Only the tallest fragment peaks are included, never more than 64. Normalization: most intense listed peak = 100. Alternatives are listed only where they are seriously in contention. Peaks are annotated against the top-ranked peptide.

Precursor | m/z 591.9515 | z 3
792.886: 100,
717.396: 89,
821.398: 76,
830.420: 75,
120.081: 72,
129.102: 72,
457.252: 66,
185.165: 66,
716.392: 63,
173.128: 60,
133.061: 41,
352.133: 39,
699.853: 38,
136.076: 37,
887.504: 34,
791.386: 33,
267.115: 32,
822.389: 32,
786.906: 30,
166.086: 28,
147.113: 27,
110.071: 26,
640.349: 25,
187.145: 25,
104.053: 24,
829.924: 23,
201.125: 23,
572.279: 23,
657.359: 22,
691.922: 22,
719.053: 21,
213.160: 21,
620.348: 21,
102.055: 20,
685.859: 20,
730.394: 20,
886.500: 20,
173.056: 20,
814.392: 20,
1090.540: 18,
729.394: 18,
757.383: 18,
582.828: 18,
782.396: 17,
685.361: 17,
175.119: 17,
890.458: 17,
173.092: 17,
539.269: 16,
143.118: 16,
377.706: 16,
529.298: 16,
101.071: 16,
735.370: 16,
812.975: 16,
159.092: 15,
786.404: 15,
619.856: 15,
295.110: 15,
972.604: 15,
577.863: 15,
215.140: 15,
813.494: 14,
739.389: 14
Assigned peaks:
133.061: y(1)
782.396: b(5)
699.853: b(10)^2+
735.370: b(11)^2+
792.886: b(12)^2+
821.398: b(13)^2+
173.056: y(2)-NH3
102.055: immonium E
104.053: immonium M
136.076: immonium Y
159.092: immonium W
Peptide: IYRWYLSRMEADGN (0.90)
PTMs: none | Calculated monoisotopic mass: 1772.8304 Da | Precursor error: +1.3 ppm | Share of listed intensity explained: 21% | Bond coverage: 5 of 13 | Protein's organism: Akkermansia muciniphila | Observed mass: 1772.833 Da

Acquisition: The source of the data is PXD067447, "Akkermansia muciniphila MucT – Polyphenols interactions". Sample origin: Akkermansia muciniphila ATCC BAA-835. Sample details: strain: MucT (ATCC BAA-835); material: cells; medium: basal medium; treatment: vehicle control; time: 21 h. Protease used: trypsin. The instrument in this experiment was Orbitrap Exploris 480; ions were fragmented by HCD.